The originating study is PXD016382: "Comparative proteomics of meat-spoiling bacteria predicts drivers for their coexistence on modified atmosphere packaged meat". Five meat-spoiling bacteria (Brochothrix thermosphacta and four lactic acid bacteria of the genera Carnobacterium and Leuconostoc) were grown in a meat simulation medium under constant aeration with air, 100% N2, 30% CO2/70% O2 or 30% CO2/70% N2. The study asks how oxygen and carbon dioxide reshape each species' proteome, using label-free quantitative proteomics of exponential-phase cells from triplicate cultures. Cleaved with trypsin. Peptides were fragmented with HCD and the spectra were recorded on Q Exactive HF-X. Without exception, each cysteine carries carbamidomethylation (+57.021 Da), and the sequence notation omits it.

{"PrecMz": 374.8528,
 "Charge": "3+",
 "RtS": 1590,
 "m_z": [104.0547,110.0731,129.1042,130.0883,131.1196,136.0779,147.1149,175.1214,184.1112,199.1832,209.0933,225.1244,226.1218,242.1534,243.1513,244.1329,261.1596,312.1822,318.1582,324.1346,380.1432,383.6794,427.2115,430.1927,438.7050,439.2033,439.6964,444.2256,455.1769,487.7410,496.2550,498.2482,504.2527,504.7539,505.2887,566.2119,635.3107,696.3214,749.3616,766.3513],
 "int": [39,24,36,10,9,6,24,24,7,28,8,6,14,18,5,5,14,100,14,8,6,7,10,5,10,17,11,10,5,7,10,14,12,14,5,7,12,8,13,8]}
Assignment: MNKDEMLNK
Match confidence: very high, 99%
Modified residues: none; Calculated mass: 1121.5209 Da; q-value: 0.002; Residues the ladder does not order: N2-K3, D4-E5, M6-L7
Identified fragments:
y1: 147.1149
y2: 261.1596
y4: 505.2887
y6: 749.3616
y8 2+: 496.2550
y1-H2O: 129.1042
y1-NH3: 130.0883
y2-NH3: 244.1329
y8-NH3 2+: 487.7410
M immonium: 104.0547